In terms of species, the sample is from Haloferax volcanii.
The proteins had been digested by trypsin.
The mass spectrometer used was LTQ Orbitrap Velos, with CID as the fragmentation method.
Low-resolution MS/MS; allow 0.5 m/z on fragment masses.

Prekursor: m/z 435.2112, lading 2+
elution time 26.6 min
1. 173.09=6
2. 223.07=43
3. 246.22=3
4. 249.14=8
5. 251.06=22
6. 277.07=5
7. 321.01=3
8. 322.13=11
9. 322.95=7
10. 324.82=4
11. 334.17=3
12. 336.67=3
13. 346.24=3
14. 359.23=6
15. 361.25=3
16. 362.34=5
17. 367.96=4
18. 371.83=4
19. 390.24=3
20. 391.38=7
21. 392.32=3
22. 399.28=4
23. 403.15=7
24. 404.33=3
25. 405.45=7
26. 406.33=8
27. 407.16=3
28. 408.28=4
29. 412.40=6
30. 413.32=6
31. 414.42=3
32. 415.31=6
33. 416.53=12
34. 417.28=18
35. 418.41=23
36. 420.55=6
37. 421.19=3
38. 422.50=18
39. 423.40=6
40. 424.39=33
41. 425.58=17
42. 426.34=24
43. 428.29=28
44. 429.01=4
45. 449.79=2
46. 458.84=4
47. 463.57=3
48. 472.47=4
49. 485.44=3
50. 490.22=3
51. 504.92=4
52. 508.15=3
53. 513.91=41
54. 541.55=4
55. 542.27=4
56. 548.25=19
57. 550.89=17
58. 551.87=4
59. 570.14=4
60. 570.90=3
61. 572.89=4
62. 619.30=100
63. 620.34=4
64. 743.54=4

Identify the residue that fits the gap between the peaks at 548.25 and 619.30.
The residue mass of alanine (A) is 71.04, which matches the gap of 71.05.

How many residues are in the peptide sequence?
Residue count: 7.

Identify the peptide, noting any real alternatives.
* SYAWQSK, probability 0.95

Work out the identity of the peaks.
619.30 -> y5; 223.07 -> a2; 426.34 -> p-H2O++; 251.06 -> b2; 548.25 -> y4; 322.13 -> b3; 620.34 -> y5 13C; 508.15 -> b4; 490.22 -> b4-H2O

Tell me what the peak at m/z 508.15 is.
The ion b4 accounts for m/z 508.15: the first 4 residues (SYAW), charge 1+.

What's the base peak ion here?
The ion y5 gives the peak at m/z 619.30; it corresponds to the last 5 residues (AWQSK), charge 1+.